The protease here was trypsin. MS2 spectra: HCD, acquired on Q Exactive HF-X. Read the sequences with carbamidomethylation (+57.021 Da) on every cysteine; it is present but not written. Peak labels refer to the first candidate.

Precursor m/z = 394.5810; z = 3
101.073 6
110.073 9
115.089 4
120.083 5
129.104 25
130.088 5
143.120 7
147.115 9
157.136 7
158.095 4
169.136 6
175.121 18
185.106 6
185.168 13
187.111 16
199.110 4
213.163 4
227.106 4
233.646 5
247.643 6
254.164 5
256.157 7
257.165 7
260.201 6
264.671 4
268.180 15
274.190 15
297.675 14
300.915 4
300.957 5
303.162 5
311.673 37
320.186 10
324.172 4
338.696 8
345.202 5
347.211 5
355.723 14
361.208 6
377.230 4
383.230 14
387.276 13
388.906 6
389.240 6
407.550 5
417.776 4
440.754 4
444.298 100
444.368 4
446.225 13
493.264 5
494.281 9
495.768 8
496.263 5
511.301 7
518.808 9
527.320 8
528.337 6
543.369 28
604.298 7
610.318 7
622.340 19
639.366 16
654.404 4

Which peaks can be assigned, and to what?
175.121: y1 +R, 274.190: y2 +V, 387.276: y3 +I, 444.298: y4 +G, 543.369: y5 +V, 527.320: y9++, 511.301: b4, 256.157: b4++, 639.366: b5 +Q, 320.186: b5++, 158.095: y1-NH3, 257.165: y2-NH3, 654.404: y6-NH3, 440.754: y8-NH3++, 518.808: y9-NH3++, 268.180: b2-NH3, 494.281: b4-NH3, 247.643: b4-NH3++, 622.340: b5-NH3, 311.673: b5-NH3++, 361.208: b6-NH3++, 388.906: precursor-NH3+++, 185.168: IV-CO internal, 199.110: PE-CO internal, 213.163: IV internal, 227.106: PE internal, 254.164: RP internal, 101.073: imm Q, 389.240: precursor-NH3+++ isotope

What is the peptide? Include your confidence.
KRPEQVGIVR, 99%

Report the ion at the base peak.
The peak at m/z 444.298 is assigned to y4, which represents the last 4 residues (GIVR), charge 1+.